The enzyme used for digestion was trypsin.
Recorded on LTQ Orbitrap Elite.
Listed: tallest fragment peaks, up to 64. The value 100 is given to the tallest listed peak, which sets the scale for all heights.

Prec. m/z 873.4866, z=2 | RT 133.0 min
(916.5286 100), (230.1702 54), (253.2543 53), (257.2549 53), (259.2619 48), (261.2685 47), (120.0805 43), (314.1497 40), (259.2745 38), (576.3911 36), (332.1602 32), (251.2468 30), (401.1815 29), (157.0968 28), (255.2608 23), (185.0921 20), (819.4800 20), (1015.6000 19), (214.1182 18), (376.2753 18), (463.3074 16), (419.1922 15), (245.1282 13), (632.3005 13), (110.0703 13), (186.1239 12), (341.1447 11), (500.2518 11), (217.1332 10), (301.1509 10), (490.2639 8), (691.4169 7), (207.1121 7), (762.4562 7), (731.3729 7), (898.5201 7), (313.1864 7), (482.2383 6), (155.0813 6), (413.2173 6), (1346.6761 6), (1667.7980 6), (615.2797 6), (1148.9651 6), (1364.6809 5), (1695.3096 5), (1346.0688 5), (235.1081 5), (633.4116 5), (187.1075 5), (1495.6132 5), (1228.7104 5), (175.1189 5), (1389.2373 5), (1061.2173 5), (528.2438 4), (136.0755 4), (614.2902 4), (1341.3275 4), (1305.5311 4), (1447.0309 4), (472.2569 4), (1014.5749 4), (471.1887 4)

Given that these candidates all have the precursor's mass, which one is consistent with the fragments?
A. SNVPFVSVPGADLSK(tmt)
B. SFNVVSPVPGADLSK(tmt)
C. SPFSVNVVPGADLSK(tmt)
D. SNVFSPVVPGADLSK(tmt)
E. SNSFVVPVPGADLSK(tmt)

Answer: C (SPFSVNVVPGADLSK(tmt)).

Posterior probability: 0.99
Assignments: 376.2753: y1 +K(tmt); 463.3074: y2 +S; 576.3911: y3 +L; 691.4169: y4 +D; 762.4562: y5 +A; 819.4800: y6 +G; 916.5286: y7 +P; 1015.6000: y8 +V; 1228.7104: y10 +NV; 185.0921: b2 +SP; 332.1602: b3 +F; 419.1922: b4 +S; 632.3005: b6 +VN; 731.3729: b7 +V; 898.5201: y7-H2O; 314.1497: b3-H2O; 401.1815: b4-H2O; 500.2518: b5-H2O; 614.2902: b6-H2O; 615.2797: b6-NH3; 157.0968: a2; 155.0813: int. PG; 186.1239: int. VN-CO; 187.1075: int. SV; 207.1121: int. FS-CO; 214.1182: int. VN; 217.1332: int. PF-CO; 235.1081: int. FS; 245.1282: int. PF; 301.1509: int. SVN; 313.1864: int. VNV; 341.1447: int. PGAD; 120.0805: immonium F; 230.1702: tag ion